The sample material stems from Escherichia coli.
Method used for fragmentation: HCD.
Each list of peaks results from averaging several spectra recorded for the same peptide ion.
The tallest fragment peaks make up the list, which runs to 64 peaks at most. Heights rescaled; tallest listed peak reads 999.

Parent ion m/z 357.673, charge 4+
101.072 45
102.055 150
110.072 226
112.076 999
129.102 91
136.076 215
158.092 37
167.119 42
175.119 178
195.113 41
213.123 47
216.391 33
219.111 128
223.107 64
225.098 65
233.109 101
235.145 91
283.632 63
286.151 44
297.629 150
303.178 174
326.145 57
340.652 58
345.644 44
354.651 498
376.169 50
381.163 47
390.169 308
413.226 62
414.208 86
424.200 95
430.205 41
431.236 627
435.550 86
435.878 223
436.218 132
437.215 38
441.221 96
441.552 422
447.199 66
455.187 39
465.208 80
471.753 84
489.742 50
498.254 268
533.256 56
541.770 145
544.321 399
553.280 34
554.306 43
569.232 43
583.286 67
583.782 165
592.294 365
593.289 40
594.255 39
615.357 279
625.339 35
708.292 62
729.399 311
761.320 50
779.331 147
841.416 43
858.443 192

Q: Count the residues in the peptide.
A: Its length is 12 residues.

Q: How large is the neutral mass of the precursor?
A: M = (m/z − 1.00728) × 4 = 1426.663 Da.

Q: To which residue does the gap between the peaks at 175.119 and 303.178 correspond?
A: Difference 128.059, in line with glutamine (Q) (residue mass 128.059).

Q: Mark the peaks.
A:
175.119,y1 +R
303.178,y2 +Q
431.236,y3 +Q
544.321,y4 +L
615.357,y5 +A
729.399,y6 +N
858.443,y7 +E
498.254,y8++ +H
541.770,y9++ +S
592.294,y10++ +T
158.092,y1-NH3
286.151,y2-NH3
413.226,y3-H2O
414.208,y3-NH3
841.416,y7-NH3
489.742,y8-NH3++
533.256,y9-NH3++
583.286,y10-H2O++
583.782,y10-NH3++
225.098,int SH
326.145,int TSH
455.187,int TSHE
101.072,imm. Q
102.055,imm. E
110.072,imm. H

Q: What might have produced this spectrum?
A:
- M(ox)PTSHENALQQR	99%

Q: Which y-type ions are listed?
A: y1, y2, y3, y4, y5, y6, y7, y8, y9 and y10.

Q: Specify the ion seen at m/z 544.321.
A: It is y4 at m/z 544.321: the last 4 residues (LQQR), charge 1+.

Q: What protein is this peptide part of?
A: Uncharacterized protein YjjI (yjjI, P37342), residues 1 to 12.